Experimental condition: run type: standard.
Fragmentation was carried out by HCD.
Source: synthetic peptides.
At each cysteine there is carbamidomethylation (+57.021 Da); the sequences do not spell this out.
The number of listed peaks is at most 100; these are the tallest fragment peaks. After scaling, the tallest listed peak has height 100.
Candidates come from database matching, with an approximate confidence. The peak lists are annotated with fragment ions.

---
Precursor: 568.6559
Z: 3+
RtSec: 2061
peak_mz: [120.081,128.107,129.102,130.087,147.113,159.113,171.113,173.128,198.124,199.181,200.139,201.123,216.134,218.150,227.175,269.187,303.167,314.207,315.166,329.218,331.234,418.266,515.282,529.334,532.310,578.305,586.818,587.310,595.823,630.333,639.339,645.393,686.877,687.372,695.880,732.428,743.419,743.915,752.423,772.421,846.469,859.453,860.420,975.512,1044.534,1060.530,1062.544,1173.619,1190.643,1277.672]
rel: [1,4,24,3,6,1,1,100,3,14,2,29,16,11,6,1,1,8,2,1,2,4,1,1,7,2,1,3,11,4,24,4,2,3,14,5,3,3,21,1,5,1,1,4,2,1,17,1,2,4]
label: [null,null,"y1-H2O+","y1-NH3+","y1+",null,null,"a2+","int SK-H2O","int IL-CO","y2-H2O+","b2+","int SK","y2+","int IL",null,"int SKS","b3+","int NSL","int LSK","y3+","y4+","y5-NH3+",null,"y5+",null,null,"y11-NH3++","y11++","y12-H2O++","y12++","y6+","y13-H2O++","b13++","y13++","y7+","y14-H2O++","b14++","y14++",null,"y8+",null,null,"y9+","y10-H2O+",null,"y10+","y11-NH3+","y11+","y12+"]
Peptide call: SILLSKSENSLNSIAK
Match confidence: very high
Modifications: none
Bonds covered: 14 of 15
Measured neutral mass: 1702.946 Da
Residues whose order the peaks leave open: S1-I2